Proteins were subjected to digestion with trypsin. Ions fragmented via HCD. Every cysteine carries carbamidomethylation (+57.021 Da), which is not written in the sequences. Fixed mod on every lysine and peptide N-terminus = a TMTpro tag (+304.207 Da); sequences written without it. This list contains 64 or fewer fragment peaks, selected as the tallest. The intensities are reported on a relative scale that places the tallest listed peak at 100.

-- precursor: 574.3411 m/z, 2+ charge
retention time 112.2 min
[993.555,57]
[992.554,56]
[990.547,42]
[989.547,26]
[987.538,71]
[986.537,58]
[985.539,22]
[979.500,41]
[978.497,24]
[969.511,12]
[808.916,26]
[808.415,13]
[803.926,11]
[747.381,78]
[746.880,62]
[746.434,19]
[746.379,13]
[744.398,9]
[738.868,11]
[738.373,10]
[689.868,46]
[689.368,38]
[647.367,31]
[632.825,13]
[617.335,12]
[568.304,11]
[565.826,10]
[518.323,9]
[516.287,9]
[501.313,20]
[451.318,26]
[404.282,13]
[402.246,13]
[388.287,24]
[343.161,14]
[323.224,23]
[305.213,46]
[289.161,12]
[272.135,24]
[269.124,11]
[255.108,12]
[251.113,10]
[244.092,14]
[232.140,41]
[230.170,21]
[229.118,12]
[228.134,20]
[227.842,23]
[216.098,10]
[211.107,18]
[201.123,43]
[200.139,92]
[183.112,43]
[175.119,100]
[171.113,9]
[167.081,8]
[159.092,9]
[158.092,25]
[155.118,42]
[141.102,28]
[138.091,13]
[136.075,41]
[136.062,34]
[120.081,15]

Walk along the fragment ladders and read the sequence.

The precursor at m/z 574.3411, charge 2+, has a neutral mass of 1146.668 Da.

y ladder (C-terminus first), start = water + proton (19.018):
y1 175.119: +156.101 = R
y2 289.161: +114.042 = N
y3 402.246: +113.085 = L/I
y4 501.313: +99.067 = V
y6 744.398: +243.085 = a gap, perhaps D + Q, or E + N, or G + W
Step from the final y ion to the whole peptide (MH+): 403.28 = V with the terminal +304.21

We read the b series from the N-terminus, starting from a proton (1.007):
b1 404.282: +403.275 = V with the terminal +304.21
b2 518.323: +114.041 = N
b3 647.367: +129.044 = E
b4 746.434: +99.067 = V
Gap between the last b ion and the whole peptide (MH+, less water): 383.23 = an unassigned stretch

Answer: the peptide is VNEVLNR, with calculated mass 1146.668 Da. The steps do not tell L from I, so the letters chosen there are not shown by the ladders.

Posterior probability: 99%
Explained peaks:
m/z 175.119: y(1)
m/z 305.213: tag ion
m/z 647.367: b(3)
m/z 158.092: y(1)-NH3
m/z 272.135: y(2)-NH3
m/z 501.313: y(4)
m/z 746.434: b(4)
m/z 402.246: y(3)
m/z 404.282: b(1)
m/z 289.161: y(2)
m/z 565.826: precursor-NH3++
m/z 518.323: b(2)
m/z 744.398: y(6)